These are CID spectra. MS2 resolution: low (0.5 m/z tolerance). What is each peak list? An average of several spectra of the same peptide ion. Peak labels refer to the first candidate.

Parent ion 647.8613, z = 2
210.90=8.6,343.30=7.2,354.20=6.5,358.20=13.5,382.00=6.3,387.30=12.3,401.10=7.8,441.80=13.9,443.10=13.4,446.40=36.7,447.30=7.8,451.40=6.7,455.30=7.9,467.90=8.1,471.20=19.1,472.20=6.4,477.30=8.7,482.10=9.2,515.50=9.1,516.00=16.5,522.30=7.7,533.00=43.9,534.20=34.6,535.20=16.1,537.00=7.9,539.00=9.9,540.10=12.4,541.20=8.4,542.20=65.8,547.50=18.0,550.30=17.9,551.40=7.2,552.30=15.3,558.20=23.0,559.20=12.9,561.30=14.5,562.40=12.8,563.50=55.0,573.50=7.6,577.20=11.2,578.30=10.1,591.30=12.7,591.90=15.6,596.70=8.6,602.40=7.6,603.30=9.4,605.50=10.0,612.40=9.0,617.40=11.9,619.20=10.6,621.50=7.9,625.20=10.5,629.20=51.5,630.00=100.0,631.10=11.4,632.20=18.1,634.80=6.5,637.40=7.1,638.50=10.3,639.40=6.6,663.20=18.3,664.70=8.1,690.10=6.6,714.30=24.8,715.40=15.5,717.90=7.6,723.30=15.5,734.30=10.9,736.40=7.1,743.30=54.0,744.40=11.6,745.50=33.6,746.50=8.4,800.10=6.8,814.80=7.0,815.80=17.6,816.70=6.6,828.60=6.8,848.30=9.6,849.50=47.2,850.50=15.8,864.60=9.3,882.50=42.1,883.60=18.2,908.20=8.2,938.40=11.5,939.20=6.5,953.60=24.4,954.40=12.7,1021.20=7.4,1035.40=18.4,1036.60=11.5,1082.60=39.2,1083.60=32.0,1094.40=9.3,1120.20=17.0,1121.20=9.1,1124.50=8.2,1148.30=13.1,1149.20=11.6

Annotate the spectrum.
- 446.40: y3
- 561.30: y4
- 632.20: y5
- 745.50: y6
- 882.50: y7
- 441.80: y7(2+)
- 953.60: y8
- 477.30: y8(2+)
- 1082.60: y9
- 542.20: y9(2+)
- 591.30: y10(2+)
- 550.30: b5
- 734.30: b7
- 849.50: b8
- 1035.40: b9
- 522.30: a5
- 447.30: y3 13C
- 551.40: b5 13C
- 746.50: y6 13C
- 850.50: b8 13C
- 883.60: y7 13C
- 954.40: y8 13C
- 1036.60: b9 13C
- 1083.60: y9 13C

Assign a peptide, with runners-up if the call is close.
#1 LVEAHIADWIK, 99%

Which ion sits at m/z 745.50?
That's y6 at m/z 745.50, in other words the last 6 residues (IADWIK), charge 1+.

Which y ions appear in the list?
y3, y4, y5, y6, y7, y8, y9 and y10.